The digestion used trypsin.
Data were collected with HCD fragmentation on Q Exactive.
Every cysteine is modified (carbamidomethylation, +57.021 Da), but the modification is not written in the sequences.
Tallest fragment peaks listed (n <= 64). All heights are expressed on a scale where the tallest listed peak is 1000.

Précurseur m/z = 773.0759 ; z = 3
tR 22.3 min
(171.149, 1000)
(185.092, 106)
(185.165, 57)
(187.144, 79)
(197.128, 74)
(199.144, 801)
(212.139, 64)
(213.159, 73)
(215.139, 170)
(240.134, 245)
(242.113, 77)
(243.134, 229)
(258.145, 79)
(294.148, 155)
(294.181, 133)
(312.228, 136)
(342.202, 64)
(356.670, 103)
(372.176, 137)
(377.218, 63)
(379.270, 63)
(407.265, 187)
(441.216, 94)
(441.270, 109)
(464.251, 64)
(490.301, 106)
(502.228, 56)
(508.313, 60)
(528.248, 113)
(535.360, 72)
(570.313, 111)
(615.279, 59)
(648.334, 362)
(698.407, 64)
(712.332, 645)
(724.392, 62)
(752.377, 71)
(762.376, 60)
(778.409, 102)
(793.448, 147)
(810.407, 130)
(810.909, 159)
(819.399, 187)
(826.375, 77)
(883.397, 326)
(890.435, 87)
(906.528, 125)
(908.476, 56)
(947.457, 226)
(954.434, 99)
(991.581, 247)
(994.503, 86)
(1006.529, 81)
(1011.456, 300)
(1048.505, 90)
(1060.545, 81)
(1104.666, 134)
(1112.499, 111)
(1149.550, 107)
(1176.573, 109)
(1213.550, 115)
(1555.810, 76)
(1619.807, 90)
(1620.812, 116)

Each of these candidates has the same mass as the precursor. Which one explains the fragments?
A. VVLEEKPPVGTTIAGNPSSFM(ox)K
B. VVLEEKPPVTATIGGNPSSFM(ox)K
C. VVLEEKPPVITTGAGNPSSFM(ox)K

Answer: C
Matched fragment ions of the b and y series: 17 for A, 16 for B and 21 for C.

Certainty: very strong
Ion assignments:
171.15 a2+
185.09 internal PS
185.17 internal VL-CO
187.14 internal IT-CO
197.13 internal PV
199.14 b2+
213.16 internal VL
215.14 internal IT
240.13 internal EK-H2O
243.13 internal LE
258.15 internal EK
294.15 y2+
294.18 internal PPV
312.23 b3+
342.20 internal VLE
356.67 y6++
372.18 internal LEE
377.22 y3-CH4SO+
407.27 internal PPVI
441.22 y3+
441.27 b4+
464.25 y4-CH4SO+
508.31 internal PPVIT
528.25 y4+
570.31 b5+
615.28 y5+
648.33 y6-CH4SO+
698.41 b6+
712.33 y6+
762.38 y7-CH4SO+
778.41 y16-CH4SO++
810.41 y16++
810.91 y16++ isotope
819.40 y8-CH4SO+
826.38 y7+
883.40 y8+
890.44 y9-CH4SO+
947.46 y10-CH4SO+
954.43 y9+
991.58 b9+
1011.46 y10+
1048.51 y11-CH4SO+
1104.67 b10+
1112.50 y11+
1149.55 y12-CH4SO+
1213.55 y12+
1555.81 y16-CH4SO+
1619.81 y16+
1620.81 y16+ isotope